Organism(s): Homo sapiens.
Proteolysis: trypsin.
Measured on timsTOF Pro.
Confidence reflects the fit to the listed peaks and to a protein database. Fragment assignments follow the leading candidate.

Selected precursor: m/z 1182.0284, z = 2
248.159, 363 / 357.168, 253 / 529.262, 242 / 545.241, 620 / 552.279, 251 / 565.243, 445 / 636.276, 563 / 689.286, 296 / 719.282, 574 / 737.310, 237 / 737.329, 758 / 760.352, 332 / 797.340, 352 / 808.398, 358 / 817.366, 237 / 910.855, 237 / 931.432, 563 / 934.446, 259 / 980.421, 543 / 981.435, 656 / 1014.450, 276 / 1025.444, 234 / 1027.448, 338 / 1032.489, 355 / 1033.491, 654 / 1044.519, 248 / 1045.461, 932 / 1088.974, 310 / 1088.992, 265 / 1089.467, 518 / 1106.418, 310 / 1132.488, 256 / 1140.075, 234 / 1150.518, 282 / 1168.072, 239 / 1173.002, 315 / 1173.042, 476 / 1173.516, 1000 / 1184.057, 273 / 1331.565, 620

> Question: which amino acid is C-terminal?
Arginine, written R.

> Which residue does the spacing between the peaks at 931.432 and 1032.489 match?
gap=101.057; residue=threonine (T); residue mass=101.048

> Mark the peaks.
y4 565.24
y5 +A 636.28
y6 +T 737.33
y8 +GW 980.42
y11 +STY 1331.57
y17^2 1045.46
y18^2 +S 1088.97
y19^2 +S 1132.49
b5 545.24
b6 +C[+71.0371] 719.28
b8 +IV 931.43
b9 +T 1032.49
p-18^2 1173.00
p-17^2 1173.52
y18^2 13C 1089.47

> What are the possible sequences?
VSSPC[+71.0371]C[+71.0371]IVTSTYGWTANM[+15.9949]ER, 0.99

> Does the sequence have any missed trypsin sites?
Zero missed sites.

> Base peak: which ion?
m/z 1173.516 is assigned as p-17^2, that is, the whole peptide after loss of ammonia.